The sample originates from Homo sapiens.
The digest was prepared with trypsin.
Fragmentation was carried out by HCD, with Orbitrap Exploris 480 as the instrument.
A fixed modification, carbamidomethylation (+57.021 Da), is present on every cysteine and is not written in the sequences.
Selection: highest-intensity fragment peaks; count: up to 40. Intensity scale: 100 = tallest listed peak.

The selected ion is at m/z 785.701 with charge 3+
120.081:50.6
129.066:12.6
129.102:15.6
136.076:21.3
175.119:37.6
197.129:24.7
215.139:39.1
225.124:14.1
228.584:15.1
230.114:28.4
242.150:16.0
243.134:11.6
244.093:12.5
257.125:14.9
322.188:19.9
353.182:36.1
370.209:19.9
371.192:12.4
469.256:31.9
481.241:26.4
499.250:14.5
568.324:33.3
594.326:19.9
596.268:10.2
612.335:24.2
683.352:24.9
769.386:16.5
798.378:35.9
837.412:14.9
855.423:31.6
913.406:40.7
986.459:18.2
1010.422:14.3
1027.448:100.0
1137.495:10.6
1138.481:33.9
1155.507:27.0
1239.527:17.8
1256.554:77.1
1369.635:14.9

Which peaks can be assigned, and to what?
175.119 [y1 +R], 322.188 [y2 +F], 469.256 [y3 +F], 568.324 [y4 +V], 683.352 [y5 +D], 798.378 [y6 +D], 913.406 [y7 +D], 1027.448 [y8 +N], 1155.507 [y9 +Q], 1256.554 [y10 +T], 1369.635 [y11 +I], 243.134 [b2 +EI], 371.192 [b3 +Q], 499.250 [b4 +Q], 612.335 [b5 +L], 855.423 [b7 +QD], 986.459 [b8 +M], 1010.422 [y8-17], 1137.495 [y9-18], 1138.481 [y9-17], 1239.527 [y10-17], 225.124 [b2-18], 353.182 [b3-18], 481.241 [b4-18], 594.326 [b5-18], 837.412 [b7-18], 215.139 [a2], 230.114 [internal TQ], 242.150 [internal IQ], 244.093 [internal QD], 257.125 [internal QQ], 370.209 [internal IQQ], 120.081 [imm F]

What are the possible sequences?
EIQQLQDMITQNDDDVFFR (99%)